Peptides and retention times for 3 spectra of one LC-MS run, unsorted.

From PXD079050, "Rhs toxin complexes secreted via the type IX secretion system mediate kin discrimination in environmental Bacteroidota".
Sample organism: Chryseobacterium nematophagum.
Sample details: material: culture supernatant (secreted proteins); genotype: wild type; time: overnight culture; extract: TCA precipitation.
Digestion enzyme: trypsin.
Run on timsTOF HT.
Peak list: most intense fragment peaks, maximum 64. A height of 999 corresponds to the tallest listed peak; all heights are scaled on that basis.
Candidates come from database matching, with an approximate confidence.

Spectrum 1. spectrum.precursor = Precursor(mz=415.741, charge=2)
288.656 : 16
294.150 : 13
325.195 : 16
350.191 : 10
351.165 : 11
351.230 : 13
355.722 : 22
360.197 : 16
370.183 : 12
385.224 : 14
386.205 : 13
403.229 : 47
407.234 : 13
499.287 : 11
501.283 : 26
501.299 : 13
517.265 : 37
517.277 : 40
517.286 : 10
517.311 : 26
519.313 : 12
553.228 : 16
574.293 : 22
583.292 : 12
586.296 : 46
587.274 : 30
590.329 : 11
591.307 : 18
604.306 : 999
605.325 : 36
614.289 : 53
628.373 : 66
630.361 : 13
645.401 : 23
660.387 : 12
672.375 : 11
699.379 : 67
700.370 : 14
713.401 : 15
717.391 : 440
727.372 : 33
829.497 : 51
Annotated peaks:
350.191: y6-H2O²⁺
386.205: y3-NH3
403.229: y3
407.234: precursor-NH3²⁺
517.277: y4
586.296: y5-H2O
587.274: y5-NH3
604.306: y5
699.379: y6-H2O
700.370: y6-NH3
717.391: y6
Match: ILSNLN(deam)R (strong)
RT (min): 25.3

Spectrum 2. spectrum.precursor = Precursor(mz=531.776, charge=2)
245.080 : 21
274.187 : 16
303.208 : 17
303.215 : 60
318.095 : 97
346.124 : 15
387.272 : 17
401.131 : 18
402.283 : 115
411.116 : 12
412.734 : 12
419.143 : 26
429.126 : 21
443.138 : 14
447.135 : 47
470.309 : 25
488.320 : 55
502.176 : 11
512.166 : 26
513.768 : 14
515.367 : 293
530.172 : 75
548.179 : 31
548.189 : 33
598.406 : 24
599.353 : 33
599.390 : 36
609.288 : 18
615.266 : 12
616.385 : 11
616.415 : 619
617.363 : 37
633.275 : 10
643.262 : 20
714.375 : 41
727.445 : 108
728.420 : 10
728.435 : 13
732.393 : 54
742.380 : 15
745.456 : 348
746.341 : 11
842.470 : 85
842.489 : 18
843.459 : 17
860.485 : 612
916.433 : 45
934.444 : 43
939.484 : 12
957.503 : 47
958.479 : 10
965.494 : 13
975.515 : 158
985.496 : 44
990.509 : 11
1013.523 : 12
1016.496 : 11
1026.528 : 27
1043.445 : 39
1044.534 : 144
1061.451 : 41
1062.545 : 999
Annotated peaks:
303.215: y2
318.095: b3
346.124: int. DQ(deam)T
402.283: y3
419.143: a4
429.126: b4-H2O
447.135: b4
470.309: int. TIVR
515.367: y4
530.172: b5-H2O
548.179: b5
598.406: y5-H2O
599.390: y5-NH3
616.415: y5
643.262: b6-H2O
727.445: y6-H2O
728.435: y6-NH3
745.456: y6
842.470: y7-H2O
843.459: y7-NH3
860.485: y7
916.433: b8
957.503: y8-H2O
958.479: y8-NH3
975.515: y8
1062.545: precursor
Match: SN(deam)DQ(deam)TIVRK (very strong)
RT (min): 18.0

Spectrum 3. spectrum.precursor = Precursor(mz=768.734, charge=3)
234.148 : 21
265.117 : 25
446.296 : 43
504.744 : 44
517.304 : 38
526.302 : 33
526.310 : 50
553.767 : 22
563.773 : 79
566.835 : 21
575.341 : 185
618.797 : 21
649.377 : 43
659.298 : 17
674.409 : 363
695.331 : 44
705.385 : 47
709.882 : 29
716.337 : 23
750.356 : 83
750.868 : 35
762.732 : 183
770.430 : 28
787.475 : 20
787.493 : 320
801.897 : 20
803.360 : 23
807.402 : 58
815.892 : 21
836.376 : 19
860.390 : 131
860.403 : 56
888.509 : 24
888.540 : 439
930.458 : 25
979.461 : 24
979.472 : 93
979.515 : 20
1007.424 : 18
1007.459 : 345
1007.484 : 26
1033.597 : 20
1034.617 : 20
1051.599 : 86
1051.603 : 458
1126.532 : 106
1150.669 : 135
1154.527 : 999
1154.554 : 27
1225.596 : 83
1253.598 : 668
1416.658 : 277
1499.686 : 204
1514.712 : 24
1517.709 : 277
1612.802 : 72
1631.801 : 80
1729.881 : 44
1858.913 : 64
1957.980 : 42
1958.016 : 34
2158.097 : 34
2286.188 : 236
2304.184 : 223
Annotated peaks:
234.148: y2
265.117: int. YT
446.296: y4
517.304: y9-H2O²⁺
526.302: y9²⁺
566.835: y10-H2O²⁺
575.341: y5
618.797: b11-NH3²⁺
649.377: y11²⁺
674.409: y6
716.337: b6
750.356: b13-H2O²⁺
762.732: precursor-H2O³⁺
787.493: y7
803.360: b7
815.892: b14²⁺
860.390: b8
888.540: y8
979.461: a9
1007.459: b9
1033.597: y9-H2O
1051.603: y9
1126.532: a10
1150.669: y10
1154.527: b10
1225.596: a11
1253.598: b11
1416.658: b12
1499.686: b13-H2O
1517.709: b13
1612.802: b14-H2O
1729.881: b15
1858.913: b16
1957.980: b17
2158.097: b19
2304.184: precursor
Match: PYRPSDSGFFVYTLVEVISK (very strong)
RT (min): 68.3